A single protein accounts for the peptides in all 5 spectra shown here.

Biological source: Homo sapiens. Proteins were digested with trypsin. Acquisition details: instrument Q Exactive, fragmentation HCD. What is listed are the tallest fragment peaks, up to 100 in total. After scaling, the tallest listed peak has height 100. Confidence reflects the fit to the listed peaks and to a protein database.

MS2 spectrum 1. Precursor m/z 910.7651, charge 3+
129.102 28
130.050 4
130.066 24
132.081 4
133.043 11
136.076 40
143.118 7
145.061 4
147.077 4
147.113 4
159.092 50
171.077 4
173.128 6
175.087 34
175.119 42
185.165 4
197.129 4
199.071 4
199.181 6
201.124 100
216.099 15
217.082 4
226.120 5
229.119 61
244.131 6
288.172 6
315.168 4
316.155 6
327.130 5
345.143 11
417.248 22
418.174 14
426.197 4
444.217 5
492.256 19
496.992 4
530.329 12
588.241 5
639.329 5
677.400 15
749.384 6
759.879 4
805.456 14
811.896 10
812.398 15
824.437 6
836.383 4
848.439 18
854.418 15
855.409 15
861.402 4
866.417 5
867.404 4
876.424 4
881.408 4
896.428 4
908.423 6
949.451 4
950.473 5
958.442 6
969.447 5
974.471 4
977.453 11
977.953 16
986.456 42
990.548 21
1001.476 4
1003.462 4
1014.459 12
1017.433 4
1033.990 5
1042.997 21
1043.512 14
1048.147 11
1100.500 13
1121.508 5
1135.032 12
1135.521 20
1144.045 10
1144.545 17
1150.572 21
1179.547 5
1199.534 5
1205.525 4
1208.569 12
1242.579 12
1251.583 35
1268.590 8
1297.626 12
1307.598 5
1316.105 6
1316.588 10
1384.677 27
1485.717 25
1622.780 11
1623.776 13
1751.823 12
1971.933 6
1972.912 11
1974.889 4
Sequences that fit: {"VESGAW[Oxidation]IGYEHTSFC[Carbamidomethyl]GQQFILER": 0.90}
Annotated peaks: 133.043 is C(cam) immonium, 136.076 is Y immonium, 145.061 is internal-SG, 159.092 is W immonium, 175.119 is y1, 199.071 is internal-ES-18, 201.124 is a2, 216.099 is internal-SGA, 217.082 is internal-ES, 229.119 is b2, 316.155 is b3, 345.143 is internal-ESGA, 417.248 is y3, 418.174 is internal-SGAW[Oxidation], 426.197 is b5-18, 444.217 is b5, 530.329 is y4, 677.400 is y5, 805.456 is y6, 811.896 is y13^2, 812.398 is y13^2 M+1, 867.404 is y14-18^2, 876.424 is y14^2, 977.453 is y16-18^2, 977.953 is y16-17^2, 986.456 is y16^2, 990.548 is y8, 1033.990 is y17-18^2, 1042.997 is y17^2, 1135.032 is y18-18^2, 1135.521 is y18-17^2, 1144.045 is y18^2, 1144.545 is y18^2 M+1, 1150.572 is y9, 1179.547 is y19^2, 1199.534 is y20-17^2, 1205.525 is b21-17^2, 1242.579 is y21-18^2, 1251.583 is y21^2, 1297.626 is y10, 1307.598 is y22-17^2, 1316.105 is y22^2, 1384.677 is y11, 1485.717 is y12, 1622.780 is y13, 1623.776 is y13 M+1, 1751.823 is y14, 1971.933 is y16

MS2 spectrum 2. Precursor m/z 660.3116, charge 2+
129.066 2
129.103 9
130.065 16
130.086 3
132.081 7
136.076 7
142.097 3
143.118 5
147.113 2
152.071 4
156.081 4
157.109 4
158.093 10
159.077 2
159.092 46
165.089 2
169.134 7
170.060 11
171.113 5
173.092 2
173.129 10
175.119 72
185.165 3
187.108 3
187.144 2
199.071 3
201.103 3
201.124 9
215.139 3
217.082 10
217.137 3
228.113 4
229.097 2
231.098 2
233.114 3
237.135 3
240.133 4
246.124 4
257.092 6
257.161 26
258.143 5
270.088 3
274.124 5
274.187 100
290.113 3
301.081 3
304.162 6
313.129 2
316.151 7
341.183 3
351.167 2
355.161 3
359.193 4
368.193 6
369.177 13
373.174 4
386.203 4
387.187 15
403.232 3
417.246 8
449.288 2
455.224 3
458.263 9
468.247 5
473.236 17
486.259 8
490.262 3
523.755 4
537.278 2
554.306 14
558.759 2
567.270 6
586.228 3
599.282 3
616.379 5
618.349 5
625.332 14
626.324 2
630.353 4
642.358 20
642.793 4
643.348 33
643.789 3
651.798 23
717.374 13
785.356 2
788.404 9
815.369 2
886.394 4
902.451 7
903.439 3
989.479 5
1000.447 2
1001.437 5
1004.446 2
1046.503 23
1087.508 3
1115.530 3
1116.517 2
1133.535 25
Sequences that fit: {"WSGSNAYHIER": 0.99}
Annotated peaks: 136.076 is Y immonium, 157.109 is y1-18, 158.093 is y1-17, 159.092 is W immonium, 175.119 is y1, 246.124 is a2, 304.162 is y2, 313.129 is b3-18, 417.246 is y3, 523.755 is y9^2, 537.278 is y4-17, 554.306 is y4, 558.759 is y10-17^2, 567.270 is y10^2, 586.228 is b6-17, 651.798 is precursor-17^2, 717.374 is y5, 788.404 is y6, 902.451 is y7, 989.479 is y8, 1046.503 is y9, 1115.530 is y10-18, 1116.517 is y10-17, 1133.535 is y10

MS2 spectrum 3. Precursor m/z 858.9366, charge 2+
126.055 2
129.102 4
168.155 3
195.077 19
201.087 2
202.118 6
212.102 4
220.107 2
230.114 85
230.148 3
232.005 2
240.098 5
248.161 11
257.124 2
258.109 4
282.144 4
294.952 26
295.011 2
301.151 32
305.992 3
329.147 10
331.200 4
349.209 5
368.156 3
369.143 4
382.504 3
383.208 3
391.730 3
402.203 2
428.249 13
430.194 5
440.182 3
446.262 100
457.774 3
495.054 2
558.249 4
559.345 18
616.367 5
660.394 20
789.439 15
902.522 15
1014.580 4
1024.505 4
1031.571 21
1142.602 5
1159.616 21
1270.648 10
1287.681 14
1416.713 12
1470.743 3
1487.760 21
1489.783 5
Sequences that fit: {"TQAEQQELETLPTTK": 0.99}
Annotated peaks: 129.102 is y1-18, 201.087 is internal-AE, 202.118 is a2, 212.102 is b2-18, 230.114 is b2, 230.148 is y2-18, 240.098 is internal-EQ-18, 248.161 is y2, 257.124 is internal-QQ, 258.109 is internal-EQ, 301.151 is b3, 329.147 is internal-QAE, 331.200 is y3-18, 349.209 is y3, 428.249 is y4-18, 430.194 is b4, 446.262 is y4, 558.249 is b5, 559.345 is y5, 660.394 is y6, 789.439 is y7, 902.522 is y8, 1031.571 is y9, 1142.602 is y10-17, 1159.616 is y10, 1270.648 is y11-17, 1287.681 is y11, 1416.713 is y12, 1470.743 is y13-17, 1487.760 is y13

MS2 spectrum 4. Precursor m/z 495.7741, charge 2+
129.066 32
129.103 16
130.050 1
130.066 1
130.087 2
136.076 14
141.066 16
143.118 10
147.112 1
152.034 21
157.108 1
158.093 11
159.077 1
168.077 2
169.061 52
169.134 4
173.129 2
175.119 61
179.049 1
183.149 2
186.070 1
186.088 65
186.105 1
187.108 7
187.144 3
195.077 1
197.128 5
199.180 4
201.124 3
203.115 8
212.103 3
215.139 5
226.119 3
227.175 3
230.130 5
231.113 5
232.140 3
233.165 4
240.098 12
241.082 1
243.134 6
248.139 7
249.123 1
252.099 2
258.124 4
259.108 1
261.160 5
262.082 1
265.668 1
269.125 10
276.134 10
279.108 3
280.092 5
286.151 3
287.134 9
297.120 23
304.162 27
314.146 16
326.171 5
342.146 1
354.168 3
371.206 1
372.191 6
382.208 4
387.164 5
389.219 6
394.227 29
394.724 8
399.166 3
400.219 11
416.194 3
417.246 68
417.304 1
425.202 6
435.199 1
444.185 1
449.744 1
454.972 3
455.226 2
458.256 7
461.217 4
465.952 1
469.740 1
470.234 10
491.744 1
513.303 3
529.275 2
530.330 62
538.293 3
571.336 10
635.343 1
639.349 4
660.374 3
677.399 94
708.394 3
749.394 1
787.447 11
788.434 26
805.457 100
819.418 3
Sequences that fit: {"GQQFILER": 0.99}
Annotated peaks: 157.108 is y1-18, 158.093 is a2, 168.077 is b2-18, 169.061 is b2-17, 175.119 is y1, 186.088 is b2, 199.180 is internal-IL-28, 215.139 is internal-LE-28, 227.175 is internal-IL, 233.165 is internal-FI-28, 243.134 is internal-LE, 248.139 is internal-QF-28, 261.160 is internal-FI, 265.668 is y4^2, 276.134 is internal-QF, 286.151 is a3, 287.134 is y2-17, 297.120 is b3-17, 304.162 is y2, 314.146 is b3, 389.219 is internal-QFI, 394.227 is y6-18^2, 400.219 is y3-17, 417.246 is y3, 444.185 is b4-17, 458.256 is y7-18^2, 461.217 is b4, 513.303 is y4-17, 530.330 is y4, 660.374 is y5-17, 677.399 is y5, 787.447 is y6-18, 788.434 is y6-17, 805.457 is y6

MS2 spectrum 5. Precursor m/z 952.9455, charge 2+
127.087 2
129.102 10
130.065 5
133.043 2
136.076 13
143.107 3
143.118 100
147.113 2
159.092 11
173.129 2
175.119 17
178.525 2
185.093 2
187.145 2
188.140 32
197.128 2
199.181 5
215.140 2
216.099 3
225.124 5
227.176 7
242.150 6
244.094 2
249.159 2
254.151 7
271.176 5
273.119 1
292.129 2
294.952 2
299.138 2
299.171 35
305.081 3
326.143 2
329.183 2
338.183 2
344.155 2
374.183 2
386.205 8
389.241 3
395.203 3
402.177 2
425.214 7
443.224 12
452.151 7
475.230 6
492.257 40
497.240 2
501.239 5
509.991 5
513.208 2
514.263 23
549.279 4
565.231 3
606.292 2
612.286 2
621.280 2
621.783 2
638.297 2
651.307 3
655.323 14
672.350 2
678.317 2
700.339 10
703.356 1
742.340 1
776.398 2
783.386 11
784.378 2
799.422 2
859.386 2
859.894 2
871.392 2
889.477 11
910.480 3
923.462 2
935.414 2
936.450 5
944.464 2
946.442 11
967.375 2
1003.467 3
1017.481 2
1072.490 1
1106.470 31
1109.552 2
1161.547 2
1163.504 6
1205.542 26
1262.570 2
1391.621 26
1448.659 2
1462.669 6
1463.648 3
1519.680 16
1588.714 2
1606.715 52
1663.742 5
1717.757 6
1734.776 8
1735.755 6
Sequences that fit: {"[Carbamidomethyl]-IQSGAWVC[Carbamidomethyl]YQYPGYR": 0.85}
Annotated peaks: 133.043 is C(cam) immonium, 136.076 is Y immonium, 143.118 is a1, 159.092 is W immonium, 175.119 is y1, 216.099 is internal-QS, 271.176 is a2, 273.119 is internal-QSG, 292.129 is internal-YQ, 299.171 is b2, 338.183 is y2, 344.155 is internal-QSGA, 386.205 is b3, 395.203 is y3, 402.177 is internal-SGAW, 425.214 is b4-18, 443.224 is b4, 475.230 is y4-17, 492.257 is y4, 497.240 is b5-17, 514.263 is b5, 638.297 is y5-17, 655.323 is y5, 672.350 is a6, 700.339 is b6, 783.386 is y6, 799.422 is b7, 859.386 is y14-17^2, 859.894 is y14-17^2 M+1, 946.442 is y7, 1106.470 is y8, 1205.542 is y9, 1391.621 is y10, 1462.669 is y11, 1519.680 is y12, 1588.714 is y13-18, 1606.715 is y13, 1717.757 is y14-17, 1734.776 is y14

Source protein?
Beta-crystallin A3 (CRYBA1, P05813).

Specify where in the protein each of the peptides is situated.
TQAEQQELETLPTTK (3-17), VESGAWIGYEHTSFCGQQFILER (68-90), GQQFILER (83-90), WSGSNAYHIER (99-109), IQSGAWVCYQYPGYR (163-177).

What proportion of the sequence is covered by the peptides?
The peptides cover 64 of the 215 residues, i.e. 30%.